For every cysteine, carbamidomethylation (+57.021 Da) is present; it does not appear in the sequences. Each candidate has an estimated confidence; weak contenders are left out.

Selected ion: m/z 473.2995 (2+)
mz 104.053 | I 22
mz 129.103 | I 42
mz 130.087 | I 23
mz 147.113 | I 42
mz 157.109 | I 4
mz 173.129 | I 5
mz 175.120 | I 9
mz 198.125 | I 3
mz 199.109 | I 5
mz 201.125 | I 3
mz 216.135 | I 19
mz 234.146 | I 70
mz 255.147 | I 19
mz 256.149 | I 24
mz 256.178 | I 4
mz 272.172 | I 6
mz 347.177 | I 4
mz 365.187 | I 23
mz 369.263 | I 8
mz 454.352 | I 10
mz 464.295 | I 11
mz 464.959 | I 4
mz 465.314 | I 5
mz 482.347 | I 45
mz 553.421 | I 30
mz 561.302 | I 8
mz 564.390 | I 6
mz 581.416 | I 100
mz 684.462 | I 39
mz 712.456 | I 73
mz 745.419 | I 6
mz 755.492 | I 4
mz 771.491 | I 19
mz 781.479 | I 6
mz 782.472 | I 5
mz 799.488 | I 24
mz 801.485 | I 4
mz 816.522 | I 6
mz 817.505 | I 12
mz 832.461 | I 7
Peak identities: 147.113 = y1, 234.146 = y2, 365.187 = y3, 256.178 = b2, 369.263 = b3, 482.347 = b4, 581.416 = b5, 712.456 = b6, 799.488 = b7, 129.103 = y1-H2O, 130.087 = y1-NH3, 216.135 = y2-H2O, 347.177 = y3-H2O, 564.390 = b5-NH3, 781.479 = b7-H2O, 454.352 = a4, 553.421 = a5, 684.462 = a6, 771.491 = a7, 464.295 = parent-H2O^2, 104.053 = Imm-M
Likeliest peptide: RVLLVMSK
Confidence: 99%
Other contenders: none in contention
Chemical formula: C42H80N12O10S; Intensity explained: 82%; Bond coverage: 6 of 7; Species: Homo sapiens

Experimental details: Biological source: Homo sapiens. enzyme=trypsin. For these measurements the instrument was Orbitrap Fusion Lumos.